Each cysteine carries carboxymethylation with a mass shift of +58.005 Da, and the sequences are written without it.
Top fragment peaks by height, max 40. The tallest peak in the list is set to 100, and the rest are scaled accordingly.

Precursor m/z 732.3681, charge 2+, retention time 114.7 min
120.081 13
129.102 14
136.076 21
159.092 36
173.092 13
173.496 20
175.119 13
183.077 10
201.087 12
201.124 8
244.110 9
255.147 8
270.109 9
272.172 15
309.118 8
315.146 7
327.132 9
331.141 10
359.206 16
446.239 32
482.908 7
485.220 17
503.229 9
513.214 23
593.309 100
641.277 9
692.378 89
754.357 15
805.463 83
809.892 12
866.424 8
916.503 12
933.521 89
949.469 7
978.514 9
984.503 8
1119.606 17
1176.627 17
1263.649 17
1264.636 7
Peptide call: EASGWQLVFSSPR
Confidence: 99%
Modified residues: none
Calculated monoisotopic mass: 1462.7205 Da
Error: +0.8 ppm
Share of listed intensity explained: 82%
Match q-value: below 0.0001
Source protein: SH3KBP1-binding protein 1 (SHKBP1, Q8TBC3)
Residues: 221-233
Organism: Homo sapiens
Measured neutral mass: 1462.722 Da
What each peak is:
175.119  y1+
272.172  y2+
359.206  y3+
446.239  y4+
593.309  y5+
692.378  y6+
805.463  y7+
933.521  y8+
1119.606  y9+
1176.627  y10+
1263.649  y11+
201.087  b2+
255.147  y2-NH3+
916.503  y8-NH3+
183.077  b2-H2O+
270.109  b3-H2O+
327.132  b4-H2O+
513.214  b5-H2O+
641.277  b6-H2O+
754.357  b7-H2O+
173.092  a2+
244.110  int(GW)
315.146  int(WQ)
331.141  int(SGW)
120.081  Imm-F
159.092  Imm-W

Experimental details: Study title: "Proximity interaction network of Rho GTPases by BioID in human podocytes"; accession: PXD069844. organism=Homo sapiens. Conditions of this sample: material: immortalized podocytes, streptavidin pulldown; treatment: BioID bait Cdc42; genotype: wild type. Enzyme used for proteolysis: trypsin. Source instrument: Orbitrap Fusion.